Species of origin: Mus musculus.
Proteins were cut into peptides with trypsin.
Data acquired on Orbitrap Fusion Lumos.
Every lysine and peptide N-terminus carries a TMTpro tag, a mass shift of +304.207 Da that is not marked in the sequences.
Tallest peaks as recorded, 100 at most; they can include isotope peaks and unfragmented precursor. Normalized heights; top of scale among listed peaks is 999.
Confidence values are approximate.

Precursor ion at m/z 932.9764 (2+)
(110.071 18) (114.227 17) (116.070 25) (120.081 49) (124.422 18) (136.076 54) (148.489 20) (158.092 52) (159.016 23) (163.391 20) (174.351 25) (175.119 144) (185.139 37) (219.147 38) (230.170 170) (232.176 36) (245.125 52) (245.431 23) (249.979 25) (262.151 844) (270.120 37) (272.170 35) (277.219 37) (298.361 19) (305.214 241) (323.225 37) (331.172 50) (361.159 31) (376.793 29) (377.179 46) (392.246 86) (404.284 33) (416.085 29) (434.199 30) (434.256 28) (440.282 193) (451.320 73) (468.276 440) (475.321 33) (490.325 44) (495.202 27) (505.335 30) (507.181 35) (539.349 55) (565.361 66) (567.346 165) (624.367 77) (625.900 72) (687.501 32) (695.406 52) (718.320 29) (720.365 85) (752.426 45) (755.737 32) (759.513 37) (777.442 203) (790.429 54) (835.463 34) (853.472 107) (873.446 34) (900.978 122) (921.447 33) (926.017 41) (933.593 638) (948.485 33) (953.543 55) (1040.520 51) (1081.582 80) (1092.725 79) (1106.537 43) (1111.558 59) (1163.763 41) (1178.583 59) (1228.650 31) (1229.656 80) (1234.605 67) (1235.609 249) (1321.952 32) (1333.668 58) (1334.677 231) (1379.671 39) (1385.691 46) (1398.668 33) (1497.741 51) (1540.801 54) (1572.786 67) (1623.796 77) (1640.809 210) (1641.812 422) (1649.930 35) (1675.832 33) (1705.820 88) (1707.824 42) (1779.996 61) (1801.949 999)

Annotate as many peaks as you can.
120.081 Imm-F
136.076 Imm-Y
158.092 y1-NH3
175.119 y1
245.125 y2-NH3
262.151 y2
305.214 cleaved tag
377.179 y3
440.282 a1
468.276 b1
507.181 y4-NH3
539.349 a2
567.346 b2
624.367 b3
695.406 b4
720.365 y6-CH4SO
752.426 b5
835.463 b6-H2O
853.472 b6
900.978 p-CH4SO^2+
1081.582 b8
1228.650 b9
1234.605 y12-CH4SO
1333.668 y13-CH4SO
1379.671 y13-H2O

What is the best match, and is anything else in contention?
YVGAGTVEFIM[+15.9949]DSR
Conf.: 0.99